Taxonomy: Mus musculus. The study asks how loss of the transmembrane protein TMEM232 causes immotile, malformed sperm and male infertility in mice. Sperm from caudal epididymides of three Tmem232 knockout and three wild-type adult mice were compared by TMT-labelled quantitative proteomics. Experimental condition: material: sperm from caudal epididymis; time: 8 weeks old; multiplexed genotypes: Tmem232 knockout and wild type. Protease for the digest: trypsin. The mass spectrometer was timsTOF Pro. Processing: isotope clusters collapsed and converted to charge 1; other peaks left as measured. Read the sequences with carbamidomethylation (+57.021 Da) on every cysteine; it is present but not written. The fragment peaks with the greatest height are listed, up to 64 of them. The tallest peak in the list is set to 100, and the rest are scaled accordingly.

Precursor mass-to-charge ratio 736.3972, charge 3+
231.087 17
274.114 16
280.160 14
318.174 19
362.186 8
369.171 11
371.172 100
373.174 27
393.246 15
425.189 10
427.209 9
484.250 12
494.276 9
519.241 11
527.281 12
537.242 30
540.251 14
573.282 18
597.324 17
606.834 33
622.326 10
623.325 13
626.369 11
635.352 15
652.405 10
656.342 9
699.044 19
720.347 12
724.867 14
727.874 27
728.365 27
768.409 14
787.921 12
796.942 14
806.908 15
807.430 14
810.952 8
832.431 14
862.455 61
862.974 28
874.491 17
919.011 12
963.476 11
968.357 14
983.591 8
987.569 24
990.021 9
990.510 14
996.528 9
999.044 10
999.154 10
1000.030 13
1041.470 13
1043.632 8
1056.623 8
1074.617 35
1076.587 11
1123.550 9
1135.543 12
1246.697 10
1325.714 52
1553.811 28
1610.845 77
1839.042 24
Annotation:
b3 371.172
b4 484.250
y11-H2O++ 597.324
b14++ 724.867
y14++ 727.874
y15-H2O++ 768.409
y17++ 862.455
y8 874.491
y18++ 919.011
y9 987.569
y19-H2O++ 990.021
y19-NH3++ 990.510
b10 996.528
y19++ 999.044
y10-H2O 1056.623
y10 1074.617
y13 1325.714
y15 1553.811
y16 1610.845
Top candidate: (+26.02)-LACLIGVEGGHSLDTSLAVLR (medium)